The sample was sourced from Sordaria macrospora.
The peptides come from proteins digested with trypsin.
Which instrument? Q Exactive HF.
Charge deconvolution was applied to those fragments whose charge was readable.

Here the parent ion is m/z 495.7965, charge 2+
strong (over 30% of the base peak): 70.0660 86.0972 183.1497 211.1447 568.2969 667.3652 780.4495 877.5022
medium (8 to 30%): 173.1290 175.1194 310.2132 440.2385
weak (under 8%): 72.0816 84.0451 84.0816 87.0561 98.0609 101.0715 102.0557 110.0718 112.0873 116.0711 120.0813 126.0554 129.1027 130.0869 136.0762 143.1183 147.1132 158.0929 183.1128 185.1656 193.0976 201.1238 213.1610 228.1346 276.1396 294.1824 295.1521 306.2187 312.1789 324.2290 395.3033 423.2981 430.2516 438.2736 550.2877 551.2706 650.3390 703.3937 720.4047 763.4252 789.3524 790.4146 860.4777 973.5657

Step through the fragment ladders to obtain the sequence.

The precursor ion (m/z 495.7965, charge 2+) has a neutral mass of 989.578 Da.

y ions: C-terminus first, starting mass water plus a proton (19.018):
y1 175.1194: +156.1016 = R
y2 312.1789: +137.0595 = H
y3 440.2385: +128.0596 = Q
y4 568.2969: +128.0584 = Q
y5 667.3652: +99.0683 = V
y6 780.4495: +113.0843 = L/I
y7 877.5022: +97.0527 = P
From: last y ion; to: whole peptide (MH+); difference: 113.08 = L/I

b ladder as read from the N-terminus, with a proton (1.007) as the base:
b2 211.1447: +210.1374 = a mass that would fit L/I + P
b3 324.2290: +113.0843 = L/I
b4 423.2981: +99.0691 = V

It matches LPLVQQHR, which is 989.577 Da by calculation. Caveat: nothing in these steps tells L from I.

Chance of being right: 99%
Assigned peaks: P immonium = 70.0660; V immonium = 72.0816; Q-NH3 immonium = 84.0451; L/I immonium = 86.0972; Q immonium = 101.0715; H immonium = 110.0718; R-NH3 immonium = 112.0873; y1-NH3 = 158.0929; y1 = 175.1194; a2 = 183.1497; LV-CO internal = 185.1656; b2 = 211.1447; LV internal = 213.1610; VQ internal = 228.1346; y4-NH3 2+ = 276.1396; y2-NH3 = 295.1521; b3-H2O = 306.2187; PLV internal = 310.2132; y2 = 312.1789; b3 = 324.2290; a4 = 395.3033; b4 = 423.2981; PLVQ internal = 438.2736; y3 = 440.2385; y4-H2O = 550.2877; y4-NH3 = 551.2706; y4 = 568.2969; y5-NH3 = 650.3390; y5 = 667.3652; PLVQQH internal = 703.3937; y6-NH3 = 763.4252; y6 = 780.4495; y7-NH3 = 860.4777; y7 = 877.5022